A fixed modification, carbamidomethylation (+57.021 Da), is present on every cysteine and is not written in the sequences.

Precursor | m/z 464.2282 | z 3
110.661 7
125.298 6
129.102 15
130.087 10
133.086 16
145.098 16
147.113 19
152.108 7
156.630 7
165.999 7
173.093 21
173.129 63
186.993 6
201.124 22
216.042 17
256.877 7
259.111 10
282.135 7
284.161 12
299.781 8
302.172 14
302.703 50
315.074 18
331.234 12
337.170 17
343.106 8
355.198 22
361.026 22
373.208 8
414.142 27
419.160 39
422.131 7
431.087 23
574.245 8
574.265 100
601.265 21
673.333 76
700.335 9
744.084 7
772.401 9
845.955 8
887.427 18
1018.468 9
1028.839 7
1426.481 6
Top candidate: TVTAMDVVY[Phospho]ALK
How sure: firm
Other candidates: none found
Mods: phosphorylation on Y9 | Precursor error: +0.9 ppm | Intensity explained: 73% | Protein's organism: Homo sapiens
Identified fragments:
y1: 147.113
y3: 331.234
y4: 574.265
y5: 673.333
y5++: 337.170
y6: 772.401
y7: 887.427
y8: 1018.468
b2: 201.124
b3: 302.172
b4: 373.208
y1-H2O: 129.102
y1-NH3: 130.087
b3-H2O: 284.161
b4-H2O: 355.198
b6-H2O: 601.265
b7-H2O: 700.335
a2: 173.129
int TA-CO: 145.098
int TA: 173.093
int Y[Phospho]A: 315.074
int VY[Phospho]: 343.106
int VY[Phospho]A: 414.142
int TAMD: 419.160
Imm-Y(ph): 216.042

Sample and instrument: The sample material stems from Homo sapiens. Recorded for this sample: material: brain tissue, hippocampal formation; clinical group: Alzheimer's disease (Braak stage III-IV); extract: Fe(III)-IMAC phosphopeptide enrichment. Digestion: trypsin. MS/MS on Q Exactive HF, fragmentation by HCD.